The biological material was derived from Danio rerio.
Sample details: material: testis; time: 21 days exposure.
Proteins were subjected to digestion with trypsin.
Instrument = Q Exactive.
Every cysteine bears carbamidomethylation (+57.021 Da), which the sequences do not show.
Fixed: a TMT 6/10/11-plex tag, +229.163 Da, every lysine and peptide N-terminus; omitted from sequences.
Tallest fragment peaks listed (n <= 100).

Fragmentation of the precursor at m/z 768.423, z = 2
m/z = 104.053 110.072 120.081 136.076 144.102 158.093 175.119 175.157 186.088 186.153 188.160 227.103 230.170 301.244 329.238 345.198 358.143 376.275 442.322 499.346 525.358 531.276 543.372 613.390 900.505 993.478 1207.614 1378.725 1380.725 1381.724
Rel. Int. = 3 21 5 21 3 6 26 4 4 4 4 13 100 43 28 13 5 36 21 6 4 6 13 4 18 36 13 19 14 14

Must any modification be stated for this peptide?
No, none to report.

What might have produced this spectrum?
VLTPEMYANLR
ID confidence: very high, 99%

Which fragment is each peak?
  175.119 y1 +R
  993.478 y8
  1207.614 y10 +LT
  329.238 b1 +V
  442.322 b2 +L
  543.372 b3 +T
  900.505 b6 +PEM
  158.093 y1-NH3
  525.358 b3-H2O
  301.244 a1
  186.088 int. AN
  227.103 int. PE
  358.143 int. PEM
  104.053 imm. M
  136.076 imm. Y
  230.170 intact tag